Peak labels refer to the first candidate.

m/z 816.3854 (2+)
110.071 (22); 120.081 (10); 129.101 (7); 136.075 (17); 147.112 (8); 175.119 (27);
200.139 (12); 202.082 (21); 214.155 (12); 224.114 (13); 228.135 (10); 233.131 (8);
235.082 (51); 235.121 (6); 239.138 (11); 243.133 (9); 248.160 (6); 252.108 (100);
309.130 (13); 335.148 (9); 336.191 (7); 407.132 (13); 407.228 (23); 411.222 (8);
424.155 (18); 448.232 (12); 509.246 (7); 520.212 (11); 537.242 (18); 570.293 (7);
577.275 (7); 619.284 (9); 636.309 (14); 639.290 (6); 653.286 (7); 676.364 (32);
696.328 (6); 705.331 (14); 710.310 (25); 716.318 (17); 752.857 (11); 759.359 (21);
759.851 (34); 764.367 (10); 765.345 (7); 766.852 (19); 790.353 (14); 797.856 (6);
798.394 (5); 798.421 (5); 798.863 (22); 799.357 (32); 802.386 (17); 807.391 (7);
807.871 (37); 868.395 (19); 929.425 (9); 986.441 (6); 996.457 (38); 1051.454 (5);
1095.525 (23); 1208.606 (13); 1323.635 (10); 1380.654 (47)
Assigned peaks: y1 +R 175.119, y2 +C[+57.0215] 335.148, y3 +L 448.232, y4 +E 577.275, y5 +Q 705.331, y6 +Y 868.395, y7 +Q 996.457, y8 +V 1095.525, y9 +L 1208.606, y10 +D 1323.635, y11 +G 1380.654, y12(2+) +H 759.359, b2 +NH 252.108, b3 +G 309.130, b4 +D 424.155, b5 +L 537.242, b6 +V 636.309, b7 +Q 764.367, b2-NH3 235.082, b4-NH3 407.132, b5-NH3 520.212, b6-NH3 619.284, a2 224.114, a5 509.246, precursor-NH3(2+) 807.871, internal VQ-CO 200.139, internal VQ 228.135, internal EL 243.133, imm H 110.071, imm Y 136.075
Top hit: NHGDLVQYQELC[+57.0215]R
ID confidence: 0.99
Also possible: nothing close
Mods: carbamidomethylation on C12
Chemical formula: C68H106N22O23S
Calculated monoisotopic mass: 1630.7522 Da
Precursor error: +2.5 ppm
Matched intensity: 60%
Observed mass: 1630.756 Da
Termini: one end was not made by the enzyme
Residues the ladder does not order: none

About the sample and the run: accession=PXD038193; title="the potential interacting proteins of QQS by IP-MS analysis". Organism of origin: Arabidopsis thaliana. Anthers at flower stages 12-15 were collected; proteins were immunoprecipitated via the FLAG or GFP tag and analysed by LC-MS/MS on an LTQ instrument. The sample: material: anthers; time: flower stage 12-15; genotype: QQS overexpression (35S:QQS-Flag); extract: anti-FLAG immunoprecipitation. Peptides were generated by digestion with trypsin. Instrument used: LTQ. Fragmentation used: HCD.